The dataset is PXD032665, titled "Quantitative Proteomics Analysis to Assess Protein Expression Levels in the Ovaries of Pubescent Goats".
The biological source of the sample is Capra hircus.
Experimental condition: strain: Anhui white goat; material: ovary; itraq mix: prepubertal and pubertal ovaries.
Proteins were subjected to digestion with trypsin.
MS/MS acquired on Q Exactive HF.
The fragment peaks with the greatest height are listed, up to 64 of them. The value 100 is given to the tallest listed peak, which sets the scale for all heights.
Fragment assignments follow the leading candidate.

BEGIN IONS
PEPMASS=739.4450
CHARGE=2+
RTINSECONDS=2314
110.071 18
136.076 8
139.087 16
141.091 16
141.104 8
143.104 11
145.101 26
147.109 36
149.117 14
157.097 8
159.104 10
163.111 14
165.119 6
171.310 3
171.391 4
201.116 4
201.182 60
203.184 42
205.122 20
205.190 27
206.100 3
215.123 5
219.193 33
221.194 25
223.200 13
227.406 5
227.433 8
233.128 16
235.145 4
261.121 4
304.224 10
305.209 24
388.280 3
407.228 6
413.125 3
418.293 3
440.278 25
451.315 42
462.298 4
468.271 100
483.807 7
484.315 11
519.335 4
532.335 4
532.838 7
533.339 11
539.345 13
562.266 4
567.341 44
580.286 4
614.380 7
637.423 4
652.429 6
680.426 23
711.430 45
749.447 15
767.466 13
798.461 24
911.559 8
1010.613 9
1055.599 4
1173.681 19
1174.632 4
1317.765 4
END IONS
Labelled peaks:
* 451.315 = y1
* 614.380 = y2
* 711.430 = y3
* 798.461 = y4
* 1010.613 = y6
* 468.271 = b1
* 567.341 = b2
* 680.426 = b3
* 767.466 = b4
* 749.447 = b4-H2O
* 440.278 = a1
* 539.345 = a2
* 652.429 = a3
* 136.076 = imm Y
* 305.209 = whole tag
Sequence: (+304.21)-YVLSPYK(+304.21) [confident]
Formula: C57[13C]14H112N14[15N]2O17
Mass error: -3.2 ppm
Share of listed intensity explained: 41%
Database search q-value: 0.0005
Observed mass: 1476.875 Da
Stretches of unproven order: none